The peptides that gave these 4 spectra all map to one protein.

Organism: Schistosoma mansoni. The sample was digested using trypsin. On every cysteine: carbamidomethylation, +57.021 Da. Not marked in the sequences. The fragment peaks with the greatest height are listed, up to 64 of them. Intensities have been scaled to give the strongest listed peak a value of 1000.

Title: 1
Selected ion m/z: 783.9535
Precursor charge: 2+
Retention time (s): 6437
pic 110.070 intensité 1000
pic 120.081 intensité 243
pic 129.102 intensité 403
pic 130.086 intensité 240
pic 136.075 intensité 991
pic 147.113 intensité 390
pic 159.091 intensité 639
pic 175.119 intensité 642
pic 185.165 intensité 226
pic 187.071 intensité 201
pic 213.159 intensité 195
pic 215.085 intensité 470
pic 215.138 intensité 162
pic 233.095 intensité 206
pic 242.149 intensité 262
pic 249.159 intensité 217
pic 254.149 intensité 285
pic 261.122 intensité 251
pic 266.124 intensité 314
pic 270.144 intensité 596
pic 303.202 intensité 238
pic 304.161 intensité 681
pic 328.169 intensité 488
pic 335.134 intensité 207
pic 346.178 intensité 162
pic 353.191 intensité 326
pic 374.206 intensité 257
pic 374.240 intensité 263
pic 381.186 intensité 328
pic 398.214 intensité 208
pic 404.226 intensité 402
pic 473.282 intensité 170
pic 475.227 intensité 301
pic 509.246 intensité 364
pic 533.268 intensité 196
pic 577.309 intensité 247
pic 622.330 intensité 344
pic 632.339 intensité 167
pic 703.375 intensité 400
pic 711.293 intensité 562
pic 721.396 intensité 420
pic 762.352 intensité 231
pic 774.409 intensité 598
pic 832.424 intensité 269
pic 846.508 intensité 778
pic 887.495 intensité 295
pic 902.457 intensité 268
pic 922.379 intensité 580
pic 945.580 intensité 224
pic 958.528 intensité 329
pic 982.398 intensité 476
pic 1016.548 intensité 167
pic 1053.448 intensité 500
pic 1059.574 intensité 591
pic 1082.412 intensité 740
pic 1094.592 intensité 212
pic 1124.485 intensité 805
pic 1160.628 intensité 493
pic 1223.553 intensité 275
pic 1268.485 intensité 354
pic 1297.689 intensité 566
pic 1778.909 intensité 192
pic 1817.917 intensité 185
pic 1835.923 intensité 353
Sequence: GSVHQLVPYLVAGVK, firm
Fragment ions:
mz,ion
110.07,imm(H)
129.10,y1-H2O
130.09,y1-NH3
136.08,imm(Y)
147.11,y1
303.20,y3
353.19,a4
374.21,PYL internal
374.24,y4
381.19,b4
509.25,b5
622.33,b6
721.40,b7
846.51,y8
945.58,y9
1094.59,b10
Likely co-fragmented peptide: MTLVAAGVDYEDER (2+), giving y1 175.12, b2 233.10, y2 304.16, b3 346.18, y5 711.29, y9 1053.45, y10 1124.49, y11 1223.55

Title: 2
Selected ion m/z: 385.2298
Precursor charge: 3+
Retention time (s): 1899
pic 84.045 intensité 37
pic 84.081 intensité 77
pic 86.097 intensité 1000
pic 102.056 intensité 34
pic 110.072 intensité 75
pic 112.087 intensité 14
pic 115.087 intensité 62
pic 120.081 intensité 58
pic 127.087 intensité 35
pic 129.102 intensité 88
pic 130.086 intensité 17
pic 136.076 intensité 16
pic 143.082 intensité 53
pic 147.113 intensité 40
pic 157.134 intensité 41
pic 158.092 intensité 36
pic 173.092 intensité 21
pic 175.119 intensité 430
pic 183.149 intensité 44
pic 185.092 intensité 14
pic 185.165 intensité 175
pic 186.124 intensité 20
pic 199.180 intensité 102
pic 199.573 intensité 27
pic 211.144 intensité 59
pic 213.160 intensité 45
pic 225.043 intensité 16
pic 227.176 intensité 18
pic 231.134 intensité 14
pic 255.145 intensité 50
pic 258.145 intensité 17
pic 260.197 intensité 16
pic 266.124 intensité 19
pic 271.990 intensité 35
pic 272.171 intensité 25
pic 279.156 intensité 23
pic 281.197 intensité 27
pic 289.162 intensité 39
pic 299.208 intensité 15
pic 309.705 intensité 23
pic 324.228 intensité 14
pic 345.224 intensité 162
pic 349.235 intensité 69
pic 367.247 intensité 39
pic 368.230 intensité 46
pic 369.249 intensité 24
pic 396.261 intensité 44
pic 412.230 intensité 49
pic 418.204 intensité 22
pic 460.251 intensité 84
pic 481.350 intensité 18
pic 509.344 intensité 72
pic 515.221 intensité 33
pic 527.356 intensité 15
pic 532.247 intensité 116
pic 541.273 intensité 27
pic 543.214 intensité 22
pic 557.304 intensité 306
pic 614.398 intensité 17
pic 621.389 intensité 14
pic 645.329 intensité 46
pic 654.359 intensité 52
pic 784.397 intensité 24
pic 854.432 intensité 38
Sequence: GKLPIINENR, firm
Fragment ions:
mz,ion
84.05,imm(E-H2O)
84.08,imm(K-NH3)
86.10,imm(L/I)
102.06,imm(E)
112.09,imm(R-NH3)
158.09,y1-NH3
175.12,y1
183.15,LP-CO internal
186.12,b2
211.14,LP internal
281.20,b3-H2O
289.16,y2
299.21,b3
324.23,LPI internal
396.26,b4
418.20,y3
481.35,a5
509.34,b5
515.22,y4-NH3
532.25,y4
645.33,y5
Likely co-fragmented peptide: LLAAELEHQK (3+), giving y1 147.11, b2 227.18, b4 369.25, y3 412.23, y4 541.27, y5 654.36, y7 854.43

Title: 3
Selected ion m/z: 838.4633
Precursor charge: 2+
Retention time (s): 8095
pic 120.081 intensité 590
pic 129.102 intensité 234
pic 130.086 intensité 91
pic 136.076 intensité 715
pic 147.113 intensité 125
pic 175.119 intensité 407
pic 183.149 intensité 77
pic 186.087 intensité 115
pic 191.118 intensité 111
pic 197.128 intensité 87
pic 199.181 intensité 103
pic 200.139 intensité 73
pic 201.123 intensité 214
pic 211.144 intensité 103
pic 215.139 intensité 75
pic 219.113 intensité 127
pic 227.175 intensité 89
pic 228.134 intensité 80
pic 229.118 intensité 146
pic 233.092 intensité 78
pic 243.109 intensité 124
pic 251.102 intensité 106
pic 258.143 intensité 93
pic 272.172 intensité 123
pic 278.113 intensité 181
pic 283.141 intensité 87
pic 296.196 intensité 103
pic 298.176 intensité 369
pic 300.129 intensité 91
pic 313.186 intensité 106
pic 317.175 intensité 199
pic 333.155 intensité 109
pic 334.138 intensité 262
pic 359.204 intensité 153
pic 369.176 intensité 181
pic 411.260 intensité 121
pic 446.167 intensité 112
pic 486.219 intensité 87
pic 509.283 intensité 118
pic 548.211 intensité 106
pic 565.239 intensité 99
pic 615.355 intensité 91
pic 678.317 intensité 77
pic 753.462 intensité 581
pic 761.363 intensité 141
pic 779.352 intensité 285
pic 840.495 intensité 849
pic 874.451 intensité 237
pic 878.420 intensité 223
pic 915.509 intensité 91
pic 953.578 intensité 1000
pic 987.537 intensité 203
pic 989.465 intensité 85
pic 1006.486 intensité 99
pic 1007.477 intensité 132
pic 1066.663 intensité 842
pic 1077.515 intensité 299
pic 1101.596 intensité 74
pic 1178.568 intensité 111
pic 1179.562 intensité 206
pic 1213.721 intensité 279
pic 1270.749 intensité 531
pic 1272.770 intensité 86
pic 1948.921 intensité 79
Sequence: YNQGFILSPVVVSPR, firm
Fragment ions:
mz,ion
120.08,imm(F)
136.08,imm(Y)
175.12,y1
186.09,QG internal
197.13,PV internal
199.18,IL-CO internal
201.12,LS internal
227.18,IL internal
243.11,NQ internal
272.17,y2
278.11,b2
296.20,PVV internal
298.18,LSP internal
300.13,NQG internal
333.16,QGF internal
359.20,y3
411.26,ILSP internal
446.17,b4-NH3
753.46,y7
840.50,y8
953.58,y9
1066.66,y10
1213.72,y11
1270.75,y12
Likely co-fragmented peptide: FADYTAQVMCLAER (2+), giving b2 219.11, b3 334.14, y6 779.35, y7 878.42, y8 1006.49, y9 1077.52, y10 1178.57

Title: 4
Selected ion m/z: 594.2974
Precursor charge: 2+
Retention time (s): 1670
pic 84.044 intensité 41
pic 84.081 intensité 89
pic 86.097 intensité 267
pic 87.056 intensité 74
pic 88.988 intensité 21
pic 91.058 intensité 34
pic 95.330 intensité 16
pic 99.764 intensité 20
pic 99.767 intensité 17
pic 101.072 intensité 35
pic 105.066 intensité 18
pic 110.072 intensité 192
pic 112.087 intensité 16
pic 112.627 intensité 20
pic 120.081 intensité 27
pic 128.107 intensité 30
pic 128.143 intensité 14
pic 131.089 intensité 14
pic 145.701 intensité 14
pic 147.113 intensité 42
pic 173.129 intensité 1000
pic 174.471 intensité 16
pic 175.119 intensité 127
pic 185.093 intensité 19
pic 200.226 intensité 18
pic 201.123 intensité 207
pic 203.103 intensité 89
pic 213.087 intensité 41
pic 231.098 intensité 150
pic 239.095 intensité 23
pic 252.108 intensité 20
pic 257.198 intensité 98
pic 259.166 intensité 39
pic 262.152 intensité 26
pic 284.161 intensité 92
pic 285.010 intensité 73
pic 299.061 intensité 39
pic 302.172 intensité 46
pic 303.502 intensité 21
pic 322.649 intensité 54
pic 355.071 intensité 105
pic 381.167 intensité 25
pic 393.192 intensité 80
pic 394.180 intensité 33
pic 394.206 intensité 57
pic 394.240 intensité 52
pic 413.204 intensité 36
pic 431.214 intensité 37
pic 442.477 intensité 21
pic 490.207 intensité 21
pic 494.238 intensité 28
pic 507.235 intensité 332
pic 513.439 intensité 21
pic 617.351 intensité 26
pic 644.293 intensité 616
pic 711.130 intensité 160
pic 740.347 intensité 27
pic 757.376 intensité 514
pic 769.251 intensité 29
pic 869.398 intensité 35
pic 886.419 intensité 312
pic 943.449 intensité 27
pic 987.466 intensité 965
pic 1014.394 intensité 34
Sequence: SITELHNMSR, firm
Fragment ions:
mz,ion
84.04,imm(E-H2O)
86.10,imm(L/I)
87.06,imm(N)
110.07,imm(H)
112.09,imm(R-NH3)
173.13,a2
175.12,y1
201.12,b2
203.10,TE-CO internal
213.09,TE-H2O internal
231.10,TE internal
252.11,HN internal
262.15,y2
284.16,b3-H2O
302.17,b3
322.65,y5 2+
393.19,y3
413.20,b4-H2O
431.21,b4
490.21,y4-NH3
494.24,y8 2+
507.24,y4
644.29,y5
740.35,y6-NH3
757.38,y6
869.40,y7-NH3
886.42,y7
987.47,y8

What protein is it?
Inosine-5'-monophosphate dehydrogenase (G4V9I5).

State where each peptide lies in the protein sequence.
YNQGFILSPVVVSPR (105-119), GKLPIINENR (202-211), GSVHQLVPYLVAGVK (446-460), SITELHNMSR (470-479).

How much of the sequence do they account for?
Coverage 10% (50/509 residues).